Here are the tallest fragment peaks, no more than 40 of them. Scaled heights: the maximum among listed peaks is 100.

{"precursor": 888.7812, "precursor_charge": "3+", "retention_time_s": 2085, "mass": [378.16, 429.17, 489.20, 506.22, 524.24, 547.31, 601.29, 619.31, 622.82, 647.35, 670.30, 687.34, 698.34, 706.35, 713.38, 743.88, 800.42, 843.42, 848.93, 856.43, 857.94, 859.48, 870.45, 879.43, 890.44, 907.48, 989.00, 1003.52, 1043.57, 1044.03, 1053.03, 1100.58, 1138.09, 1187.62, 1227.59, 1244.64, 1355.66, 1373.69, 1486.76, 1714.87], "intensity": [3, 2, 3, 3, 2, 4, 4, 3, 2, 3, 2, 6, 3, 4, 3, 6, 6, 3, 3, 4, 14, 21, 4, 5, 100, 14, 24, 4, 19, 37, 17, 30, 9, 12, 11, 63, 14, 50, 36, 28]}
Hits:
* TSNSGIQYVDILEGSGPSPSKGETIK (99%)
Modifications: none; Molecular formula: C114H186N30O43; Matched intensity: 70%; Bond coverage: 14 of 25; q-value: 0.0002; Residues whose order the peaks leave open: T1-S4, G5-I6, P17-S18, P19-K21, G22-K26
Identified fragments: 547.31 y_5; 859.48 y_8; 1043.57 y_10; 1100.58 y_11; 1187.62 y_12; 1244.64 y_13; 622.82 y_13^2+; 1373.69 y_14; 687.34 y_14^2+; 1486.76 y_15; 743.88 y_15^2+; 800.42 y_16^2+; 1714.87 y_17; 857.94 y_17^2+; 907.48 y_18^2+; 989.00 y_19^2+; 1053.03 y_20^2+; 1138.09 y_22^2+; 848.93 y_17-H2O^2+; 1044.03 y_20-H2O^2+; 429.17 b_5-H2O; 378.16 YVD internal; 506.22 QYVD internal

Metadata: The sample analysed here came from Polytomella sp. SAG 198.80. Experimental condition: strain: SAG 198.80; material: cells; medium: HBP medium with butyrate (1 gC/L); time: exponential growth phase. The peptides come from proteins digested with trypsin. MS instrument: Q Exactive HF.